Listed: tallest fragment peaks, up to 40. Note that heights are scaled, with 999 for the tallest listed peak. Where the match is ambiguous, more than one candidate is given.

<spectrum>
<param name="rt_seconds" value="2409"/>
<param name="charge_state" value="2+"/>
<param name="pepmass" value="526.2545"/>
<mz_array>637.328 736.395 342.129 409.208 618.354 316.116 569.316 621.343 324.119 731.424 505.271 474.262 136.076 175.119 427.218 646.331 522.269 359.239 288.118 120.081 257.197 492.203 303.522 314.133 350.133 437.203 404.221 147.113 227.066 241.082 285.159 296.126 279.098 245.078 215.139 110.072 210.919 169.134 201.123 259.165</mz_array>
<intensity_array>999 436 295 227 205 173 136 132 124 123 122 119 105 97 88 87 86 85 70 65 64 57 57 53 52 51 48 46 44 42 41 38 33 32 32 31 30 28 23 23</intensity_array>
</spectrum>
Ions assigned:
y5+ 637.328
y6+ 736.395
b3+ 316.116
y4+ 474.262
imm(Y) 136.076
y1+ 175.119
y3+ 359.239
a3+ 288.118
internal YDA 350.133
y7++ 404.221
b2-H2O+ 227.066
internal YD 279.098
b2+ 245.078
Sequence: (fo)-TDAVYDAIR
Match confidence: 90%
Precursor mass error: -3.6 ppm | Cleavages seen: 6 of 8 | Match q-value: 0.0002 | Source protein: Eukaryotic translation initiation factor 3 subunit C (CHLRE_04g217550v5, A0A2K3DTD5) | Species: Chlamydomonas reinhardtii

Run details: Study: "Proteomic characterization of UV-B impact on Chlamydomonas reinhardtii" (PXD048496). The sample was prepared from Chlamydomonas reinhardtii. Experimental condition: material: cells, membrane-enriched pellet; treatment: control (UV-B blocked); time: 16 h; medium: High Salt Medium. The peptides result from digestion with trypsin. Acquisition instrument: Q Exactive HF.